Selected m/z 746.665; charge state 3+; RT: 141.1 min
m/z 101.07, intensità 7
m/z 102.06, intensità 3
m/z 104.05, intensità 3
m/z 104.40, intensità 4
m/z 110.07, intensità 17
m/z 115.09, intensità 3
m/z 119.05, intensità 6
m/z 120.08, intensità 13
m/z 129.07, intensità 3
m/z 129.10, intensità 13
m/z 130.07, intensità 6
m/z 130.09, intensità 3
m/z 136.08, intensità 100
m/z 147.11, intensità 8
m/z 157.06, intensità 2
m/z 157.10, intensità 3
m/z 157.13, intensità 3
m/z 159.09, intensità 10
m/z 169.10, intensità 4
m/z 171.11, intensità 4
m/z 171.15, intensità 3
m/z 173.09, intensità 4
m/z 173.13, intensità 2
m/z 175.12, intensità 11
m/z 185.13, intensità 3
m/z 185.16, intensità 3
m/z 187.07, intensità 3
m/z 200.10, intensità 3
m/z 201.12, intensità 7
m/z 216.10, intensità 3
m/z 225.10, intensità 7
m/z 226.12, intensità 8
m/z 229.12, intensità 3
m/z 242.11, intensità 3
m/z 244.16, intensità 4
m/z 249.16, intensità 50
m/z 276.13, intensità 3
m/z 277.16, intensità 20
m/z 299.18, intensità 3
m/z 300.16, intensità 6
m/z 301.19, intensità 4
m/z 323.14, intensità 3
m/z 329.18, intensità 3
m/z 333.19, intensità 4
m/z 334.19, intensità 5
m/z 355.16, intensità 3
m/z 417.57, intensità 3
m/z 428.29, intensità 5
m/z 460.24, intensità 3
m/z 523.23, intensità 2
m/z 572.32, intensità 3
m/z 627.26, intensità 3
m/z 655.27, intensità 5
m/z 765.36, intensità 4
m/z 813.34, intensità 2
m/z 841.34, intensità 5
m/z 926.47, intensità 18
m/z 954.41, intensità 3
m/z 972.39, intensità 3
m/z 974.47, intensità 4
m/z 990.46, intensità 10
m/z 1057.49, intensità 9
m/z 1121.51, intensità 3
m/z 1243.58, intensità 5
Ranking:
1. YLATC(cam)ANHWMPQEINM(ox)SR (prob. 0.90)
Modified residues: carbamidomethylation on C5 and oxidation on M16; Elemental formula: C95H144N28O29S3; Bonds covered: 6 of 17; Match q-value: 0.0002; Protein: Ribonucleoside-diphosphate reductase subunit beta (L490_4200, A0ABR4RJ56); Taxon: Bordetella bronchiseptica; Observed mass: 2236.973 Da; Order taken from the database: Y1-L2, A3-W9, P11-Q12, E13-I14, N15-S17
Peak labels: imm(Q) = 101.07; imm(E) = 102.06; imm(M) = 104.05; imm(H) = 110.07; imm(Y) = 136.08; LA-CO internal = 157.13; imm(W) = 159.09; AT internal = 173.09; y1 = 175.12; LA internal = 185.13; PQ internal = 226.12; a2 = 249.16; b2 = 277.16; ANH internal = 323.14; PQE internal = 355.16; y4 = 523.23; y5-CH4SO = 572.32; y6 = 765.36; y8-CH4SO = 926.47; y8 = 990.46; y9 = 1121.51; y10-CH4SO = 1243.58

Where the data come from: This one is from Bordetella bronchiseptica. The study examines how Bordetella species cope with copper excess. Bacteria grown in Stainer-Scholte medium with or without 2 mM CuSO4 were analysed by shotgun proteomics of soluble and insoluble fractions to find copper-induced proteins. Sample details: material: cells; medium: Stainer-Scholte medium. Proteolysis was carried out with trypsin. Measurements were performed with Q Exactive as the instrument.